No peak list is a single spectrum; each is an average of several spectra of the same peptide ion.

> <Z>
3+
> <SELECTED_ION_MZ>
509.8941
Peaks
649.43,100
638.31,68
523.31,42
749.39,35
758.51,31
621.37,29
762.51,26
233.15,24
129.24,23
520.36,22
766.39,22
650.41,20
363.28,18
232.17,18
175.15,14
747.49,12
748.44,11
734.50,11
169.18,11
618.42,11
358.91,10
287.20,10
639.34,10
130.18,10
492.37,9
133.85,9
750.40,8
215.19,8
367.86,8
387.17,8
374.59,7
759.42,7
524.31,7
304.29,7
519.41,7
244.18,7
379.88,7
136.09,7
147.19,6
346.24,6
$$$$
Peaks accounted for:
638.31	y5
523.31	y4
749.39	y6-17
621.37	a5 or y5-17
762.51	b6
520.36	b4
766.39	y6
363.28	y3
232.17	y2
175.15	y1
287.20	b2-17
639.34	y5 M+1
492.37	a4
750.40	y6-17 M+1
215.19	y2-17
524.31	y4 M+1
304.29	b2
346.24	y3-17
Proposed peptide: FRSEELQDC(cam)MGR [99%]
PTMs: carbamidomethylation on C9; Share of listed intensity explained: 51%; Residues whose order the peaks leave open: F1-R2, S3-E4, E5-L6

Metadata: The sample was taken from Zea mays. The method of fragmentation was HCD. Low-resolution MS/MS; allow 0.5 m/z on fragment masses.